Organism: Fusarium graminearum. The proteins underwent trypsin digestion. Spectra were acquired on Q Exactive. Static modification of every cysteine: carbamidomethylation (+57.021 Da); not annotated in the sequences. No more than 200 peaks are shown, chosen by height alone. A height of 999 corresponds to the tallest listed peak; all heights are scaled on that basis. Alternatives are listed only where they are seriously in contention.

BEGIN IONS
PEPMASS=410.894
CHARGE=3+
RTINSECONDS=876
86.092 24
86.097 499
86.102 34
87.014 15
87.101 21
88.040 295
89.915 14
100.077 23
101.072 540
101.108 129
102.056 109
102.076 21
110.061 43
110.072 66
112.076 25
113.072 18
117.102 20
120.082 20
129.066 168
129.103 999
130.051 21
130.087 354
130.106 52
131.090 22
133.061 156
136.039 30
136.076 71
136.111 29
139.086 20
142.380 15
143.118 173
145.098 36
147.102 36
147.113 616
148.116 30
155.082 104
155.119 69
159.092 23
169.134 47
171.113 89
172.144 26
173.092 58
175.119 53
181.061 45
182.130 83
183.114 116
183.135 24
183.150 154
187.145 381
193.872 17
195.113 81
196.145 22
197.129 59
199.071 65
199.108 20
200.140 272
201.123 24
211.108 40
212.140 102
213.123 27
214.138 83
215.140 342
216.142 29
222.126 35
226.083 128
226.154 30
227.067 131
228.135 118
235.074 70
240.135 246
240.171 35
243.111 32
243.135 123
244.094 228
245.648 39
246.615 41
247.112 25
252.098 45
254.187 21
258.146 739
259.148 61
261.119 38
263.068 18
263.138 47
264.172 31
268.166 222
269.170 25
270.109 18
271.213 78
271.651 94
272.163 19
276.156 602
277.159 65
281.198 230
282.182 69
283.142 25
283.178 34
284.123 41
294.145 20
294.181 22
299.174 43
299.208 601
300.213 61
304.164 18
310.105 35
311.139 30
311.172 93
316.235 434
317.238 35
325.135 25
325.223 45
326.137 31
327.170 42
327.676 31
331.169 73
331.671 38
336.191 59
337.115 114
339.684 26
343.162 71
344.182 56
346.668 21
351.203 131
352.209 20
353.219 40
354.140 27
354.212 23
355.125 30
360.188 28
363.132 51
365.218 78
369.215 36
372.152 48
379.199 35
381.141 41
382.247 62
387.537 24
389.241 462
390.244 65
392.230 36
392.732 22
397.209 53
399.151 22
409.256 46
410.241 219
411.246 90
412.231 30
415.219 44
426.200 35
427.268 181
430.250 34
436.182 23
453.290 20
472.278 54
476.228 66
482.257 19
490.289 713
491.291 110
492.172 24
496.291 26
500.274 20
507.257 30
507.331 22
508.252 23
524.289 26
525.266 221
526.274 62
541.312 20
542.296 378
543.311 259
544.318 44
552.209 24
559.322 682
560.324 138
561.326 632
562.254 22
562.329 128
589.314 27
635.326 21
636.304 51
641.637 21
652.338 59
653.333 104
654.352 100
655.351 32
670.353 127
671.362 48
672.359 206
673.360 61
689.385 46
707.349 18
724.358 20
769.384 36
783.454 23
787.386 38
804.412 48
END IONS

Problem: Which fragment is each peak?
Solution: 147.11 y1 +K, 276.16 y2 +E, 389.24 y3 +L, 490.29 y4 +T, 245.65 y4++, 561.33 y5 +A, 689.39 y6 +Q, 804.41 y7 +D, 200.14 b2 +KA, 299.21 b3 +V, 427.27 b4 +Q, 214.14 b4++, 542.30 b5 +D, 271.65 b5++, 670.35 b6 +Q, 129.10 y1-H2O, 130.09 y1-NH3, 258.15 y2-H2O, 472.28 y4-H2O, 543.31 y5-H2O, 272.16 y5-H2O++, 672.36 y6-NH3, 336.19 y6-H2O++, 787.39 y7-NH3, 182.13 b2-H2O, 183.11 b2-NH3, 281.20 b3-H2O, 282.18 b3-NH3, 409.26 b4-H2O, 524.29 b5-H2O, 525.27 b5-NH3, 263.14 b5-NH3++, 652.34 b6-H2O, 653.33 b6-NH3, 327.17 b6-NH3++, 724.36 b7-NH3, 101.11 a1, 172.14 a2, 271.21 a3, 143.12 internal AV-CO, 145.10 internal AT-CO, 155.08 internal AT-H2O, 171.11 internal AV, 173.09 internal AT, 187.15 internal TL-CO, 197.13 internal TL-H2O, 215.14 internal TL, 228.14 internal VQ, 243.14 internal LE, 244.09 internal QD, 299.17 internal AVQ, 343.16 internal VQD, 344.18 internal TLE, 372.15 internal QDQ, 415.22 internal ATLE, 86.10 immonium L/I, 88.04 immonium D, 101.07 immonium Q, 102.06 immonium E, 87.10 immonium L/I iso1, 102.08 immonium Q iso1, 130.11 y1-H2O iso1, 131.09 y1-NH3 iso1, 148.12 y1 iso1, 216.14 internal TL iso1, 259.15 y2-H2O iso1, 277.16 y2 iso1, 300.21 b3 iso1, 390.24 y3 iso1, 491.29 y4 iso1, 526.27 b5-NH3 iso1, 544.32 y5-H2O iso1, 562.33 y5 iso1, 671.36 b6 iso1, 673.36 y6-NH3 iso1

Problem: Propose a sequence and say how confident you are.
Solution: KAVQDQATLEK [0.99]

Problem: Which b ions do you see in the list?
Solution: b2, b3, b4, b5 and b6.

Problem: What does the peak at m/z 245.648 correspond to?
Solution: The peak at m/z 245.648 is the ion y4++, which here means the last 4 residues (TLEK), charge 2+.

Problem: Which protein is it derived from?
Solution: Obg-like ATPase homolog (FUG_LOCUS477358, A0A4E9EI42, Gibberella zeae), residues 189 to 199.